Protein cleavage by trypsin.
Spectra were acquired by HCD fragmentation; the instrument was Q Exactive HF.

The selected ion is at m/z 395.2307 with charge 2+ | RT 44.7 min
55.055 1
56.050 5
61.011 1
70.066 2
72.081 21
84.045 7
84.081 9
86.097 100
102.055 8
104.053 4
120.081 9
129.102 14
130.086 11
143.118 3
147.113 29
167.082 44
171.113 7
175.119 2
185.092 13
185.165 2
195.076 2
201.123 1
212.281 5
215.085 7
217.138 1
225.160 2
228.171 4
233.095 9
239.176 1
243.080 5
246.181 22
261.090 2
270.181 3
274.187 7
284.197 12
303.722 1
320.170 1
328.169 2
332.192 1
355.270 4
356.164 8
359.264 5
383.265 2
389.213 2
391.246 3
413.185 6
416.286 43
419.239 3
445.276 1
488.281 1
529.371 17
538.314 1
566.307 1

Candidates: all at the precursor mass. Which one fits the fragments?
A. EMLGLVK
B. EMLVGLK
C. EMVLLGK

EMLGLVK (A).

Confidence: very strong, 99%
Peak assignments: 147.113 is y1+, 246.181 is y2+, 359.264 is y3+, 416.286 is y4+, 529.371 is y5+, 261.090 is b2+, 129.102 is y1-H2O+, 130.086 is y1-NH3+, 228.171 is y2-H2O+, 243.080 is b2-H2O+, 356.164 is b3-H2O+, 413.185 is b4-H2O+, 102.055 is a1+, 233.095 is a2+, 143.118 is internal-LG-CO, 171.113 is internal-LG, 270.181 is internal-GLV, 284.197 is internal-LGL, 383.265 is internal-LGLV, 72.081 is immonium V, 84.045 is immonium E-H2O, 84.081 is immonium K-NH3, 86.097 is immonium L/I, 104.053 is immonium M
Probably co-isolated: RYVFEVDVR (3+), giving 175.119 is y1+, 274.187 is y2+, 320.170 is b2+, 389.213 is y3+, 419.239 is b3+, 488.281 is y4+, 566.307 is b4+